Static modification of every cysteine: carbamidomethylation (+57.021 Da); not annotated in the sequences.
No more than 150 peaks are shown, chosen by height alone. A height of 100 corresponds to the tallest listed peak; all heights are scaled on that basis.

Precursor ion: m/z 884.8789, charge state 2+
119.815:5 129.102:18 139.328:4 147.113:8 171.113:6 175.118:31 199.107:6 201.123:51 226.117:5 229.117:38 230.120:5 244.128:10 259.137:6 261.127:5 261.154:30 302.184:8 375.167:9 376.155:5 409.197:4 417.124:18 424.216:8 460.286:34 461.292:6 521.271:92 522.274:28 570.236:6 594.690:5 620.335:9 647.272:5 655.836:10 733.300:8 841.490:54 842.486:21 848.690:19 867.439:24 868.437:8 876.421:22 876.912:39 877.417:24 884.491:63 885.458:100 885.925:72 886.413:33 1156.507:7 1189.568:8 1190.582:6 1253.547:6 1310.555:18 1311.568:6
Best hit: VEGDDPTGACM(ox)VPYNK
Estimated probability: 0.99
Molecular formula: C73H113N19O28S2
Error: -0.6 ppm
Matched intensity: 37%
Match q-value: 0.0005
Protein's organism: Phaeodactylum tricornutum
Neutral mass: 1767.743 Da
Residues the ladder does not order: V1-E2, G3-D5, T7-M11
Marked peaks: 521.271 [y4], 201.123 [a2], 229.117 [b2], 261.154 [y2], 522.274 [y4 13C], 417.124 [internal-EGDD], 129.102 [y1-18], 244.128 [y2-17], 620.335 [y5], 375.167 [internal-PYN], 147.113 [y1], 424.216 [y3], 1189.568 [y11-64], 733.300 [y13-18^2], 1156.507 [y10], 171.113 [internal-PT-28], 1253.547 [y11], 570.236 [y10-17^2], 199.107 [internal-PT], 230.120 [b2 13C]

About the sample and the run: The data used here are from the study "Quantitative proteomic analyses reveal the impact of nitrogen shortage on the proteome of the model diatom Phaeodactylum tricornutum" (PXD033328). The analysed material came from Phaeodactylum tricornutum. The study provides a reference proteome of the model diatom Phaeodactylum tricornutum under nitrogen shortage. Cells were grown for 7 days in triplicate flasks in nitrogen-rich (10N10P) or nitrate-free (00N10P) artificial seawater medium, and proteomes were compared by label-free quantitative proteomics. 20 µg protein stacked in NuPAGE gel, in-gel trypsin digestion, tip-based strong cation exchange into 4 fractions, C18 desalting; nanoLC (Reprosil C18, 140 min gradient) on Q Exactive HF, data-dependent MS/MS. Experimental condition: strain: Pt1 CCMP2561; material: cells; time: 7 days. Digestion enzyme: trypsin. The spectra come from Q Exactive HF, and fragmentation was by HCD.